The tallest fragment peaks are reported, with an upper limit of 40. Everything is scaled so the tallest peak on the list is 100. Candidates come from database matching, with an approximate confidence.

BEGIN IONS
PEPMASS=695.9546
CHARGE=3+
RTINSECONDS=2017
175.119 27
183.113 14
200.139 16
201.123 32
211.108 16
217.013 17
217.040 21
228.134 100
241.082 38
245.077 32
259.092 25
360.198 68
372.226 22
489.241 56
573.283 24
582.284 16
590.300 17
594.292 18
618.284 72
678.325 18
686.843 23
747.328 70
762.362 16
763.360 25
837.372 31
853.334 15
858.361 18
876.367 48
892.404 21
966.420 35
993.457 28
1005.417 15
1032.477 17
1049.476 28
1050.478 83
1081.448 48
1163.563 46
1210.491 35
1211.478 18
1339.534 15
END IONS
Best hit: DLIHDQDEDEEEEEGQR 0.99
Modifications: none
Mass error: +0.6 ppm
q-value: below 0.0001
Order not shown by the fragments: D1-D5, Q6-D7, G15-Q16
Assigned peaks:
y1	175.119
a2	201.123
b2-H2O	211.108
internal EE-H2O	241.082
internal DE	245.077
internal EE	259.092
y3	360.198
y4	489.241
b5	594.292
y5	618.284
y6	747.328
b7	837.372
y7-H2O	858.361
y7	876.367
b8	966.420
y8	1005.417
b9	1081.448
b10	1210.491
b11	1339.534

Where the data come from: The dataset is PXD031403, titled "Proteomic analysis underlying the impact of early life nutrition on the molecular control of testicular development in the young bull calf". This sample is of Bos taurus origin. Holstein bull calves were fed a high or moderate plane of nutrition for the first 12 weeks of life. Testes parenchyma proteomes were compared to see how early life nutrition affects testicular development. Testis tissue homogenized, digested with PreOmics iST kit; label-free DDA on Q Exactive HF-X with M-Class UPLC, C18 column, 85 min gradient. Sample conditions: material: testes parenchyma. Peptides were produced with trypsin as the protease. The technique used to fragment the peptides was HCD.